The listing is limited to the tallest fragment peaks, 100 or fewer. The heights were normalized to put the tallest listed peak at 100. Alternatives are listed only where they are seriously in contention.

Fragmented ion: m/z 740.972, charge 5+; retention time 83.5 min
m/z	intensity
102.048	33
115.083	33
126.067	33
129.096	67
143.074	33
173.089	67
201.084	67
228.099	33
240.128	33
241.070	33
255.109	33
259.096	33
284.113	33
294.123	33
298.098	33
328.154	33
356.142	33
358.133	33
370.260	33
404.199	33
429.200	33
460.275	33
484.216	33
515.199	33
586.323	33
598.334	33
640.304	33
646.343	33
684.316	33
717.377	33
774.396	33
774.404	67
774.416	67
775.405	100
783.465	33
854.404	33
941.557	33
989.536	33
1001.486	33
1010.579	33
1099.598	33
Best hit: KLTIAQQSASAAAAAAAEAAEAEAEGAEESGAGAGEEIAK
Match confidence: tentative
Peak annotations: 460.28 = y4, 646.34 = y6 +GE, 717.38 = y7 +A, 774.40 = y8 +G, 783.47 = b7, 941.56 = b9 +SA, 1099.60 = b11 +SA, 1010.58 = b10-H2O

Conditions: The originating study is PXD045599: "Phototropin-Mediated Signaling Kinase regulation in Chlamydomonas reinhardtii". Source organism: Chlamydomonas reinhardtii. The protein sample was treated with trypsin for digestion. Instrument = TripleTOF 5600.